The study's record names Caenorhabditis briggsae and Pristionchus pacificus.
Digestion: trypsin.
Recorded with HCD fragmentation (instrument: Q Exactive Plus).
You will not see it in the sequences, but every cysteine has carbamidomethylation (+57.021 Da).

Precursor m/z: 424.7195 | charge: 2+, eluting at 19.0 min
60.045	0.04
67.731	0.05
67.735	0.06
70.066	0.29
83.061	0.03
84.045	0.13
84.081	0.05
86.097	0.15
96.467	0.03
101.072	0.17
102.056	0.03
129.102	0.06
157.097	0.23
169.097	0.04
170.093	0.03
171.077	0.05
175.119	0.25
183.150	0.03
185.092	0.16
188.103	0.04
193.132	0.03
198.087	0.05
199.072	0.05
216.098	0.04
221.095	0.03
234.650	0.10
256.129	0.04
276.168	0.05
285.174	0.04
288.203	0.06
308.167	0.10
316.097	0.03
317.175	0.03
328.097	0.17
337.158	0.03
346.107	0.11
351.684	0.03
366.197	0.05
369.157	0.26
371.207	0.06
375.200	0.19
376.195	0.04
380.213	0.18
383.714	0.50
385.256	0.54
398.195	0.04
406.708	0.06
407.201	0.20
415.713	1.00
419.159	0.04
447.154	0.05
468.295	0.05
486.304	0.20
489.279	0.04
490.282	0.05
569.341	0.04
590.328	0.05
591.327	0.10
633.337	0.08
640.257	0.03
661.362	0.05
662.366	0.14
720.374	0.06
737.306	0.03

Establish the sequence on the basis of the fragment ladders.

With m/z 424.7195 and charge 2+, the precursor has a neutral mass of 847.424 Da.

The y-ion series, read from the C-terminus, with a start of 19.018 (water plus a proton):
y1 175.119: +156.101 = R
y2 288.203: +113.084 = L/I
y3 385.256: +97.053 = P
y4 486.304: +101.048 = T
y5 633.337: +147.033 = M(+15.99)
y6 720.374: +87.037 = S
MH+ exceeds the last y ion by 128.06, corresponding to Q

The spectrum is assigned to QSM[Oxidation]TPIR, calculated mass 847.422 Da. Note that the steps do not separate L from I.

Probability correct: 99%
Annotation:
m/z 60.05: Imm-S
m/z 70.07: Imm-P
m/z 84.05: Imm-Q-NH3
m/z 86.10: Imm-L/I
m/z 101.07: a1
m/z 175.12: y1
m/z 188.10: a2
m/z 198.09: b2-H2O
m/z 199.07: b2-NH3
m/z 216.10: b2
m/z 234.65: y4-H2O^2
m/z 285.17: y5-CH4SO^2
m/z 288.20: y2
m/z 308.17: y5-H2O^2
m/z 317.18: y5^2
m/z 346.11: b3-NH3
m/z 351.68: y6-H2O^2
m/z 385.26: y3
m/z 415.71: precursor-H2O^2
m/z 447.15: b4-NH3
m/z 468.30: y4-H2O
m/z 486.30: y4
m/z 569.34: y5-CH4SO
m/z 633.34: y5
m/z 720.37: y6